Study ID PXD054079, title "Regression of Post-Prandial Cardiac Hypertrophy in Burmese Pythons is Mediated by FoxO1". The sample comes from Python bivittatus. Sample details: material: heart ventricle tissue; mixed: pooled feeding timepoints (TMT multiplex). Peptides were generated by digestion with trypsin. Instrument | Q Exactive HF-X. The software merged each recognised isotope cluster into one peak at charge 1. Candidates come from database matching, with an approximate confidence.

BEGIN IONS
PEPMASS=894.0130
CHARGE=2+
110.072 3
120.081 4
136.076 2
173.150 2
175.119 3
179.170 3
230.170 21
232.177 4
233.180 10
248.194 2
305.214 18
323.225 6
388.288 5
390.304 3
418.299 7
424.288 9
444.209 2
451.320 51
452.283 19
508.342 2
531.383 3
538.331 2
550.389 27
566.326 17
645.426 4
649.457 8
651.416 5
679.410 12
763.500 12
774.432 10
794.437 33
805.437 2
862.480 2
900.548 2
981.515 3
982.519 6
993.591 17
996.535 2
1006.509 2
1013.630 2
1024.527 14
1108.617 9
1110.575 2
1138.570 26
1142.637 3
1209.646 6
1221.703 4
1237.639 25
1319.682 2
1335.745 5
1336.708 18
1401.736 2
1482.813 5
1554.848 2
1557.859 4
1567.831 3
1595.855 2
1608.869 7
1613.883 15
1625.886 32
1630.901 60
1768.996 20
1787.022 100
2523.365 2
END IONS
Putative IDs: {"(tmtpro)-FNLDTENVVK(tmtpro)": 0.99}
Modifications: a TMTpro tag on the N-terminus and a TMTpro tag on K10
Monoisotopic mass: 1786.0122 Da
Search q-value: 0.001
Termini: one end was not made by the enzyme
Stretches of unproven order: T5-E6
Peak labels:
ion	m/z
immonium F	120.081
tag ion	305.214
a_1	424.288
int NLDT	444.209
y_1	451.320
b_1	452.283
a_2	538.331
y_2	550.389
b_2	566.326
y_3	649.457
a_3	651.416
b_3	679.410
y_4	763.500
b_4	794.437
y_6	993.591
a_6	996.535
b_6-H2O	1006.509
b_6	1024.527
y_7	1108.617
a_7	1110.575
b_7	1138.570
a_8	1209.646
y_8	1221.703
b_8	1237.639
b_9-NH3	1319.682
y_9	1335.745
b_9	1336.708
parent	1787.022